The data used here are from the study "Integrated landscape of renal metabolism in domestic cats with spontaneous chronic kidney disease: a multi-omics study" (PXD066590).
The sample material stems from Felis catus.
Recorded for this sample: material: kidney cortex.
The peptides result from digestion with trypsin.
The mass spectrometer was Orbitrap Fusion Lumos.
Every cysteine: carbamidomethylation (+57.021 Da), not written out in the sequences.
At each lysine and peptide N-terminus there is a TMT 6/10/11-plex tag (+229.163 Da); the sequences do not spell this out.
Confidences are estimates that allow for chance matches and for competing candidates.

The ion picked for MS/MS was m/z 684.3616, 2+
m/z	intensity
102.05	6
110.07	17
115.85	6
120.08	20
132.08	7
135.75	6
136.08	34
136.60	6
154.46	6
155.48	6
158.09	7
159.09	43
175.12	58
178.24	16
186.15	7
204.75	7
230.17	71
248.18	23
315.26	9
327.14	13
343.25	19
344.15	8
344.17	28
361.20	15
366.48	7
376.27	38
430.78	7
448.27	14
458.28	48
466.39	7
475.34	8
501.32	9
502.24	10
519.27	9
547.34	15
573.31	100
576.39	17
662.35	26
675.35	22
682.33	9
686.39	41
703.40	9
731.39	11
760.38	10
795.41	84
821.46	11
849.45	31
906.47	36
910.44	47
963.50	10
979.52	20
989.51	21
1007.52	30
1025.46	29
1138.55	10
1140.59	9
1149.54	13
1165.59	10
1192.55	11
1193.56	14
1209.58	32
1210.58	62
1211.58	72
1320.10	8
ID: LDDLYGTWR (99%)
Mods: only the fixed ones; Precursor error: +0.2 ppm; Bond coverage: 8 of 8; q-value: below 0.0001; From protein: Large ribosomal subunit protein uL4 (RPL4, A0ABI7XSW3); Protein positions: 283-291
Assignments: {"imm(Y)": 136.08, "y1-NH3": 158.09, "imm(W)": 159.09, "y1": 175.12, "intact tag": 230.17, "a1": 315.26, "b1": 343.25, "DDL internal": 344.15, "y2-NH3": 344.17, "y2": 361.20, "b2": 458.28, "y4-NH3": 502.24, "y4": 519.27, "b3": 573.31, "parent-H2O(2+)": 675.35, "y5": 682.33, "b4": 686.39, "y6": 795.41, "a5": 821.46, "b5": 849.45, "b6": 906.47, "y7": 910.44, "a7": 979.52, "b7-H2O": 989.51, "b7": 1007.52, "y8": 1025.46}